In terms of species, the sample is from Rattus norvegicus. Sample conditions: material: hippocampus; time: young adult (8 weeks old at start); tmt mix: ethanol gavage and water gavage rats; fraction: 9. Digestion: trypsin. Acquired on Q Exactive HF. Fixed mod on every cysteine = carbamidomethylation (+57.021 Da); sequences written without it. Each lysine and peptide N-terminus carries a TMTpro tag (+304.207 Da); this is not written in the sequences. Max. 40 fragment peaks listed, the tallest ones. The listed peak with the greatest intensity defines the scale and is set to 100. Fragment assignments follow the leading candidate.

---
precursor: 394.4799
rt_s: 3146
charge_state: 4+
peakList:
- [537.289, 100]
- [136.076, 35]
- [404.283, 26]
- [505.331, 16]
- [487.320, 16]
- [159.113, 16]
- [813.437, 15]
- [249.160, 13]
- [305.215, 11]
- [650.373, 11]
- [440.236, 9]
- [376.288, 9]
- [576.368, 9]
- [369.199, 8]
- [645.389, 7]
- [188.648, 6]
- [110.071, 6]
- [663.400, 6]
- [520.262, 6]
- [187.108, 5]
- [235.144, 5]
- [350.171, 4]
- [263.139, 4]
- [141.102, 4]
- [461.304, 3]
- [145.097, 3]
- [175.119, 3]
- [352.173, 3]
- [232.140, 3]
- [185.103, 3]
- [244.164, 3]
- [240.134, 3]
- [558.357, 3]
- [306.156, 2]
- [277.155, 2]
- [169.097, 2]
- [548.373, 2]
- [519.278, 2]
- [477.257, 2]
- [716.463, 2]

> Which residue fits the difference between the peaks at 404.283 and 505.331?
Gap: 101.048 | Match: threonine (T) | Residue mass: 101.048

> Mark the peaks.
175.119 is y1; 232.140 is y2; 369.199 is y3; 185.103 is y3++; 440.236 is y4; 537.289 is y5; 650.373 is y6; 813.437 is y7; 404.283 is b1; 505.331 is b2; 576.368 is b3; 663.400 is b4; 352.173 is y3-NH3; 520.262 is y5-NH3; 487.320 is b2-H2O; 558.357 is b3-H2O; 645.389 is b4-H2O; 376.288 is a1; 548.373 is a3; 141.102 is int PA-CO; 159.113 is int SV-CO; 169.097 is int PA; 187.108 is int SV; 235.144 is int VY-CO; 249.160 is int YI-CO; 263.139 is int VY; 277.155 is int YI; 306.156 is int PAH; 350.171 is int SVY; 110.071 is H immonium; 136.076 is Y immonium; 305.215 is tag ion

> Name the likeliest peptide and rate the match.
VTASVYIPAHGR
Chance of being right: 0.99